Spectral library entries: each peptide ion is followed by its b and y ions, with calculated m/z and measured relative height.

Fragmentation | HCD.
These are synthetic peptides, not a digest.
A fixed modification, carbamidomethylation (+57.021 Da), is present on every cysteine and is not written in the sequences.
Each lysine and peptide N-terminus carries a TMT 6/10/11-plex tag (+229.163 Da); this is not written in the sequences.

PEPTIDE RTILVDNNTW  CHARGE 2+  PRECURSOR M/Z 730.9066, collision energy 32
205.097 13 y1
306.145 16 y2
386.271 4 b1
406.781 7 b5++
420.188 1 y3
464.295 100 b6++
521.316 27 b7++
534.231 2 y4
578.338 67 b8++
600.403 5 b3
628.862 40 b9++
812.556 16 b5
927.582 32 b6
1041.625 18 b7
1155.668 24 b8
1256.716 7 b9

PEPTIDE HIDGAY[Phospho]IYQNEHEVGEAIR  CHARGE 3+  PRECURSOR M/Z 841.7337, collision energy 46
175.119 59 y1
184.118 2 b1++
288.203 5 y2
298.174 17 b3++
326.684 78 b4++
359.240 34 y3
362.203 32 b5++
367.229 100 b1
480.313 34 b2
483.718 32 b6++
488.283 4 y4
545.304 25 y5
595.340 74 b3
644.373 42 y6
652.362 38 b4
723.399 65 b5
773.415 24 y7
910.474 18 y8
966.428 25 b6
1039.517 6 y9
1079.512 7 b7
1153.560 5 y10
1444.682 3 y12

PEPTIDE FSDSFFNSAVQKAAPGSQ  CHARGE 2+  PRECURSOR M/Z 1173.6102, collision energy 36
147.076 8 y1
234.108 10 y2
291.130 3 y3
377.239 30 b1
388.183 51 y4
459.220 13 y5
464.271 14 b2
579.298 100 b3
666.330 26 b4
813.398 30 b5
887.515 18 y7
908.985 46 b12++
944.504 41 b13++
960.466 22 b6
980.022 28 b14++
1015.573 11 y8
1057.060 4 b16++
1074.509 15 b7
1100.576 5 b17++
1114.642 7 y9
1161.541 8 b8
1185.679 5 y10
1232.578 13 b9
1272.711 12 y11
1331.647 10 b10
1459.706 9 b11

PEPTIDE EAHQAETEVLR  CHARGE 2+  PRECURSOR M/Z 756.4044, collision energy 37
175.119 100 y1
288.203 13 y2
359.213 89 b1
383.706 26 b5++
387.271 26 y3
430.250 71 b2
448.227 42 b6++
498.751 26 b7++
516.314 8 y4
541.783 13 y9++
563.272 45 b8++
567.309 68 b3
617.362 39 y5
695.367 45 b4
746.404 13 y6
766.405 24 b5
817.441 58 y7
895.447 24 b6
945.500 47 y8
996.495 16 b7
1082.559 66 y9
1125.537 47 b8
1153.596 71 y10
1224.606 16 b9

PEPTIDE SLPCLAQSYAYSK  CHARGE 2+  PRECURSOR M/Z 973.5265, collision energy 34
317.202 82 b1
376.276 34 y1
430.286 100 b2
463.308 36 y2
626.371 32 y3
687.370 19 b4
697.408 26 y4
758.887 9 y11++
800.454 23 b5
815.429 4 y12++
860.472 27 y5
871.491 21 b6
947.504 29 y6
999.549 13 b7
1075.562 17 y7
1086.582 7 b8
1146.599 18 y8
1249.645 4 b9
1259.683 5 y9
1320.682 6 b10
1419.714 4 y10
1483.745 2 b11
1516.767 20 y11
1570.777 2 b12
1629.851 2 y12

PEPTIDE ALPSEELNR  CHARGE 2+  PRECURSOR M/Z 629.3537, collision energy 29
175.119 24 y1
301.207 39 b1
402.246 25 y3
414.291 75 b2
531.289 26 y4
598.376 9 b4
727.419 35 b5
844.416 100 y7
856.461 49 b6
957.500 32 y8
969.545 21 b7
1083.588 25 b8

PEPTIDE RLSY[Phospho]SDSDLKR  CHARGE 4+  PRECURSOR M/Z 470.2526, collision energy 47
175.119 100 y1
193.639 41 b1++
250.181 7 b2++
266.692 5 y2++
293.697 29 b3++
323.234 76 y3++
380.748 5 y4++
386.271 32 b1
415.212 10 b4++
424.264 38 y5++
458.728 14 b5++
481.777 9 y6++
499.355 5 b2
516.242 51 b6++
525.293 13 y7++
559.758 7 b7++
586.387 5 b3
617.271 27 b8++
646.808 2 y8++
1031.476 4 b6
1118.508 2 b7
1233.535 4 b8